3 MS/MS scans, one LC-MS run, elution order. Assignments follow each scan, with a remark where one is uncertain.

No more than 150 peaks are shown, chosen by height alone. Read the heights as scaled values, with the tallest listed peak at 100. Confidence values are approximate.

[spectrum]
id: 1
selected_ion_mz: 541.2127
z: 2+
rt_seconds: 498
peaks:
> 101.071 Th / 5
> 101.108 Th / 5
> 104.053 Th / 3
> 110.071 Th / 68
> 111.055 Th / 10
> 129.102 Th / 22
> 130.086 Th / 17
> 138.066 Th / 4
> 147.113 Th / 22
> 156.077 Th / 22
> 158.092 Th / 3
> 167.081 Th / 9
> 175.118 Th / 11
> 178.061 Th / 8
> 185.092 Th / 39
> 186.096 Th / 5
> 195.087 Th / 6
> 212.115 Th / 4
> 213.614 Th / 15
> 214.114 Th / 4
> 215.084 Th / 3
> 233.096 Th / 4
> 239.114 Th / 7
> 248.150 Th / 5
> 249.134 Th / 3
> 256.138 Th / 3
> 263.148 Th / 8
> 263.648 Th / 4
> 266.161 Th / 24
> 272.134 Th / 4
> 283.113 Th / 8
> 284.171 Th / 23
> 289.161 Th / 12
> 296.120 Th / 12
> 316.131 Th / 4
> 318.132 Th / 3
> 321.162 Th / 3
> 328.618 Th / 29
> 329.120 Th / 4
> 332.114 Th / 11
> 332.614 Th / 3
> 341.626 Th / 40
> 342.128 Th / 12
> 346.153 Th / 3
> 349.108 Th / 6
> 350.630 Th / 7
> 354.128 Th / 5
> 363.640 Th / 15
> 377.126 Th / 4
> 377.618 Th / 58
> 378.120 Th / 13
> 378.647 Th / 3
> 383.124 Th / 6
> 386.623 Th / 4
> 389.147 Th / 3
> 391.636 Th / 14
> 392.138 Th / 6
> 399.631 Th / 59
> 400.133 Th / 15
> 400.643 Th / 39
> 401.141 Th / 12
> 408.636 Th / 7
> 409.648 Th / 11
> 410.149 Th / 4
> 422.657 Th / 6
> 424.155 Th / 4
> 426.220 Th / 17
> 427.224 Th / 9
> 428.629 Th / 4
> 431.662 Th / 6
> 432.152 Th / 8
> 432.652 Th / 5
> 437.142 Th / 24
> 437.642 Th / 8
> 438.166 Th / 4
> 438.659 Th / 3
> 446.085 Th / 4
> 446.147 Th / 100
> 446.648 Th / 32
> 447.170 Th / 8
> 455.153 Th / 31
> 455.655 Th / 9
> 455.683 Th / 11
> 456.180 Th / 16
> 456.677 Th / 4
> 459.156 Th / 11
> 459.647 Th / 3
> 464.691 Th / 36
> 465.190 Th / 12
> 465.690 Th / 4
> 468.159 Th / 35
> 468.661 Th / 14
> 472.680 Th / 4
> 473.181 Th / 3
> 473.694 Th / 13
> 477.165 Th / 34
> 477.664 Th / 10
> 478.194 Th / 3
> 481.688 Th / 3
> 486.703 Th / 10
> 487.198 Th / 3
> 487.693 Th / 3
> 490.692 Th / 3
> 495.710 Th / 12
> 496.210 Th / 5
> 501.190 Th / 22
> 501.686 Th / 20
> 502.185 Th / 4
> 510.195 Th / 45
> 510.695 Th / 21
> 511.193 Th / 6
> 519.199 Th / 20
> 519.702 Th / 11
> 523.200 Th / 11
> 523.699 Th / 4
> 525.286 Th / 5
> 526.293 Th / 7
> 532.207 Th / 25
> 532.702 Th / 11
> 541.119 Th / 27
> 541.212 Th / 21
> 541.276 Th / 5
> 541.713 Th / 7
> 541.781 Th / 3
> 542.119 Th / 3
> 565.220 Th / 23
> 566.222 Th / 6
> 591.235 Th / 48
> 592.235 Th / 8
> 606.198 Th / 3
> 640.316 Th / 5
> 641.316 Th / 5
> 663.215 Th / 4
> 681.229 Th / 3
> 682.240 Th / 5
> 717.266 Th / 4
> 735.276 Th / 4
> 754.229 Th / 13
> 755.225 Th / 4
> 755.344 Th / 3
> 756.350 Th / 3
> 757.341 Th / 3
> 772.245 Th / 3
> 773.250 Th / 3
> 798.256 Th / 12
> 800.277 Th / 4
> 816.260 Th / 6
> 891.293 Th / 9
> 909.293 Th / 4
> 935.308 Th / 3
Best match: THC(+57.02)FVDHK plus a calcium ion in place of two protons (+37.947 Da), site not determined
Confidence: 80%
Could also be: something else (20%)
Peak annotations: Imm-H 110.071 | b6++ 399.631 | b7++ 468.159 | prec-H2O++ 532.207 | y2-H2O 266.161 | y3 437.142 | y2 284.171 | y1 147.113 | y1-H2O 129.102 | prec++ 541.212 | y1-NH3 130.086 | b6++ isotope 400.133 | b7++ isotope 468.661 | b6 798.256 | prec-NH3++ 532.702 | b7-H2O++ 459.156 | prec++ isotope 541.713 | b2 239.114 | Imm-K 101.108 | b7 935.308 | y7-H2O++ 481.688 | y7++ 490.692

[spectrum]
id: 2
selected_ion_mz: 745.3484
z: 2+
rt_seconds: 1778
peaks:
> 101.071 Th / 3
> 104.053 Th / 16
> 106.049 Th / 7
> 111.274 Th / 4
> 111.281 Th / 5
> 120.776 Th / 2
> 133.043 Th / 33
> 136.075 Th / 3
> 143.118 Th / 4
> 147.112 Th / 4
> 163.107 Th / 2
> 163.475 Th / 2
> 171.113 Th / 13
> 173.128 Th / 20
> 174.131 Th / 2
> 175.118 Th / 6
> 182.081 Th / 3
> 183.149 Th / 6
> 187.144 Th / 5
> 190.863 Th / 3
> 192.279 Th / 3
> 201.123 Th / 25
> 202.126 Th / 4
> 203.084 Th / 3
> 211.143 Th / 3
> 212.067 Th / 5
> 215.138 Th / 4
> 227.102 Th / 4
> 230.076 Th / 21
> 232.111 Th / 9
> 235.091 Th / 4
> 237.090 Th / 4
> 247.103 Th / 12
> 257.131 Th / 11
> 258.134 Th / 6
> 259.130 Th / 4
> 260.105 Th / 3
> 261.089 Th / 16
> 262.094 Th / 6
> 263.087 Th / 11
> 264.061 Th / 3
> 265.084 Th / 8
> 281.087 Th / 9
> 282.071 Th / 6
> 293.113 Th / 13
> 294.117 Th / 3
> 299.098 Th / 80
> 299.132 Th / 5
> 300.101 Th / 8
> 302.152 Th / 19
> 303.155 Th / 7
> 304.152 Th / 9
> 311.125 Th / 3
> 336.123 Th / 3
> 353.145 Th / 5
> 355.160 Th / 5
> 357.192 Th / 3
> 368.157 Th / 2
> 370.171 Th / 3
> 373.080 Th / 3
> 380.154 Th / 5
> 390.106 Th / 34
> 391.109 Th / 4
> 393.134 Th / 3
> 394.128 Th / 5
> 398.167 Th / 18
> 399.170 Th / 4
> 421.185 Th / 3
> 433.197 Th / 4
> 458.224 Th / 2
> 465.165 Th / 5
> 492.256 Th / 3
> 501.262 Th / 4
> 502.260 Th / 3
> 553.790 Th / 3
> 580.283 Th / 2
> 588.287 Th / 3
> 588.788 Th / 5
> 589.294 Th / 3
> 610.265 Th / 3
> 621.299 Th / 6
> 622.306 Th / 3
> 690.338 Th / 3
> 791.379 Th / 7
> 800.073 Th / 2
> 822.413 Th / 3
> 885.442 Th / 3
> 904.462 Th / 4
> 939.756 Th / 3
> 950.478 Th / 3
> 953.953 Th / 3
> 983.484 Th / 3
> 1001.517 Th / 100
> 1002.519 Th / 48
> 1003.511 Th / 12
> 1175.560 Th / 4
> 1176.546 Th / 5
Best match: DNC(+57.02)VPLTNAMAQR
Confidence: 99%
Peptide ends: one end was not made by the enzyme | Order not shown by the fragments: D1-N2, N8-Q12
Peak annotations: y9 1001.517 | y9 isotope 1002.519 | b3 390.106 | Imm-C(cam) 133.043 | b2 230.076 | Imm-M 104.053 | y7 791.379 | y1 175.118 | b2-H2O 212.067 | y9++ 501.262 | b3 isotope 391.109 | y8 904.462 | y6 690.338 | Imm-Q 101.071 | b3-NH3 373.080 | y9-H2O++ 492.256

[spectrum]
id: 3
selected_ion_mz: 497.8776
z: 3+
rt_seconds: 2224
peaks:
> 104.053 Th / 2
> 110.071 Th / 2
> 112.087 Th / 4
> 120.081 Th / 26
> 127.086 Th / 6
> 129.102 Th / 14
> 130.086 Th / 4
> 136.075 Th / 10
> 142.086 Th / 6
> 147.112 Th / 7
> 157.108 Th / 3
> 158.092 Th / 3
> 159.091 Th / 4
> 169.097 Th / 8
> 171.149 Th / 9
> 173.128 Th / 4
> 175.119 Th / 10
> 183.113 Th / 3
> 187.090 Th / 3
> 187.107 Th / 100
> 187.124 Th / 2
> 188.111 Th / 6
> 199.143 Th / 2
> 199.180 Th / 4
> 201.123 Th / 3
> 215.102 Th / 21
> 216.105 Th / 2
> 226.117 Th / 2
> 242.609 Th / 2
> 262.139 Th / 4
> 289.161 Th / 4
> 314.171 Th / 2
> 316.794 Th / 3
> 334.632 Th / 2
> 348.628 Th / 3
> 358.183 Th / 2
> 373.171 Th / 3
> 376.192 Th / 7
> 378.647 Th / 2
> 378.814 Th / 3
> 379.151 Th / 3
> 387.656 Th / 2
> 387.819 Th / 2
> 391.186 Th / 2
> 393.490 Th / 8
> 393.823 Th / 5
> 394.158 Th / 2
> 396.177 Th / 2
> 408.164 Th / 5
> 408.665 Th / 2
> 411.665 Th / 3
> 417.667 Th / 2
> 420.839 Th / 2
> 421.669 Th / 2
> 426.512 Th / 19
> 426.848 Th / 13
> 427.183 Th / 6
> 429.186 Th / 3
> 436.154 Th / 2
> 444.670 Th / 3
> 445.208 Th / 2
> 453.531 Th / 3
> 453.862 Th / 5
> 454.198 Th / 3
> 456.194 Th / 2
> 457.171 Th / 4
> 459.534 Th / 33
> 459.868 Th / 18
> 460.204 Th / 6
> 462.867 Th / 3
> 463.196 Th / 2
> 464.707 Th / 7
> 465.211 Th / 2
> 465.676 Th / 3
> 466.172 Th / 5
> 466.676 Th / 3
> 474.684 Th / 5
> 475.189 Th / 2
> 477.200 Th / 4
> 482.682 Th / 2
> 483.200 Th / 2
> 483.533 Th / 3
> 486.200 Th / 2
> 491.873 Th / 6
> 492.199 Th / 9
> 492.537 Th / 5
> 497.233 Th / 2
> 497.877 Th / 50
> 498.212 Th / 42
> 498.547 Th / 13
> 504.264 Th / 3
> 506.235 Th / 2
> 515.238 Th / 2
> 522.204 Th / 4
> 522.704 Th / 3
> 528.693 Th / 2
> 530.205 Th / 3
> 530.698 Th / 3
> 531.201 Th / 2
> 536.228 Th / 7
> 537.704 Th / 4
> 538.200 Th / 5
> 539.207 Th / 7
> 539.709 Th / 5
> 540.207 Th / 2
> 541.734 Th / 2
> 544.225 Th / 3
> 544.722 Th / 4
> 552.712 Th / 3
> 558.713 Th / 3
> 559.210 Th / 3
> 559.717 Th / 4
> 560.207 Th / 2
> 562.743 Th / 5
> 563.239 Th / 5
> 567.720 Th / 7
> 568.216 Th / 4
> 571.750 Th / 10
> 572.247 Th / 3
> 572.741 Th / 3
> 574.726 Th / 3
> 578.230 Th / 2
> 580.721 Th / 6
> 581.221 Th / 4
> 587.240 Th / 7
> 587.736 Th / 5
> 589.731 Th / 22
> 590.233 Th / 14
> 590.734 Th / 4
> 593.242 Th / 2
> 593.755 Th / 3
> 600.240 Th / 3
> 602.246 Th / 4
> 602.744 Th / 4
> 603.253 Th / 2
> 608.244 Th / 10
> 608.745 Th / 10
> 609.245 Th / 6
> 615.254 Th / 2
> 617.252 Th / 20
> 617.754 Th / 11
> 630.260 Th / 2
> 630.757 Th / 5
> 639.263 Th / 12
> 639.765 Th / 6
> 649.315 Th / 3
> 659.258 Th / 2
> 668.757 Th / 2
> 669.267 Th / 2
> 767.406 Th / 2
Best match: unassigned

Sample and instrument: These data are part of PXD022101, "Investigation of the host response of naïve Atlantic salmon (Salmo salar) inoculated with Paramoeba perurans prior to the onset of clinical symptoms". Organism(s): Salmo salar. Recorded for this sample: material: blood serum. Cleaved with trypsin. How were the spectra acquired? On Q Exactive, using HCD.